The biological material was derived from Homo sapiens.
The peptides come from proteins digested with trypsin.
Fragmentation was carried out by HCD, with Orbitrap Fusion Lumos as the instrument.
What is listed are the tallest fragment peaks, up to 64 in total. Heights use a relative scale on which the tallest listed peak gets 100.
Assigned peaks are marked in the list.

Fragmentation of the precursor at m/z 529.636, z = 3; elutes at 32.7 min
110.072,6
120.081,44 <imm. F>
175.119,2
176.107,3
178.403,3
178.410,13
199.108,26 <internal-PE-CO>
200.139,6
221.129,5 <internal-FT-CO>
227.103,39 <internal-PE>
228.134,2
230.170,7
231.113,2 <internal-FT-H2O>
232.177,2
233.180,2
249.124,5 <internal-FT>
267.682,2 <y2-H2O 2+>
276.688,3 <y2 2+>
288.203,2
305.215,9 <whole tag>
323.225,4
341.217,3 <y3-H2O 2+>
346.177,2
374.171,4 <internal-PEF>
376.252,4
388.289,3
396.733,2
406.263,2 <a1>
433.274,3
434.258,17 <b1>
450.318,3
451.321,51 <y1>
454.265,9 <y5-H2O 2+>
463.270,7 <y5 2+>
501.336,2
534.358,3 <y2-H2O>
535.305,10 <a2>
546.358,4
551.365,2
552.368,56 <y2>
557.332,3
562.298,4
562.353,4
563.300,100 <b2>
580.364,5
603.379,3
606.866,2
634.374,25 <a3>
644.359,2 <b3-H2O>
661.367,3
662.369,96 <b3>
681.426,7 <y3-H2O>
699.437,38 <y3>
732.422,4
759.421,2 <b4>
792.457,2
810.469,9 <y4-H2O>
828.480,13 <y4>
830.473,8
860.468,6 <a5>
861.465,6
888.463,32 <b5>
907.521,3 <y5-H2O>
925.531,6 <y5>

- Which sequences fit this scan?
  [+304.2071]-EEVPEFTK[+304.2071], confident, 99%
Looks chimeric with: [+304.2071]-AGLGEEFEK[+304.2071] (3+, m/z 529.97): b2 433.274, b3 546.358, y2 580.364, b4 603.379, b5 732.422, b6 861.465